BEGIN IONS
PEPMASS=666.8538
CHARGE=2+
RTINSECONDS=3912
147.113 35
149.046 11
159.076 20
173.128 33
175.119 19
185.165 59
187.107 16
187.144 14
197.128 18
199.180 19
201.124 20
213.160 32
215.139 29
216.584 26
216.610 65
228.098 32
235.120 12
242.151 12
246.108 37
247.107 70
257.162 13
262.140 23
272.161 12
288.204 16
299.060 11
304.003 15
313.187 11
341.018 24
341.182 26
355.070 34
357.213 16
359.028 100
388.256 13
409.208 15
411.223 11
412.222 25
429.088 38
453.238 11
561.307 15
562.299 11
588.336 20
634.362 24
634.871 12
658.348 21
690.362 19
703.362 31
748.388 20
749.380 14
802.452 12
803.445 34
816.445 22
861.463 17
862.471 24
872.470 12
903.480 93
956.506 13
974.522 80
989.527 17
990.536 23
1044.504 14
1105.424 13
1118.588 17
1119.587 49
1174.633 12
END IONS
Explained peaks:
y(1)	147.113
y(3)	388.256
y(5)	588.336
y(6)	703.362
y(7)	816.445
y(8)	903.480
y(9)	974.522
y(11)	1174.633
b(2)	159.076
b(3)	246.108
y(2)-H2O	257.162
y(9)-H2O	956.506
b(3)-H2O	228.098
b(4)-H2O	341.182
b(5)-H2O	412.222
int ASL	272.161
Proposed peptide: SASLASIDAELQK
Conf.: almost certain
Mods: none
Theoretical neutral mass: 1331.6933 Da
Protein's organism: Bos taurus
Observed mass: 1331.693 Da
Residues the ladder does not order: S1-A2, A9-E10, L11-Q12

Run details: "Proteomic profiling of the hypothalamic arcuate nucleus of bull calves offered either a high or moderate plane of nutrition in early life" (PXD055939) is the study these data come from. The biological source of the sample is Bos taurus. Sample details: material: hypothalamic arcuate nucleus. Proteins were subjected to digestion with trypsin. Instrument and fragmentation method: Q Exactive HF, HCD.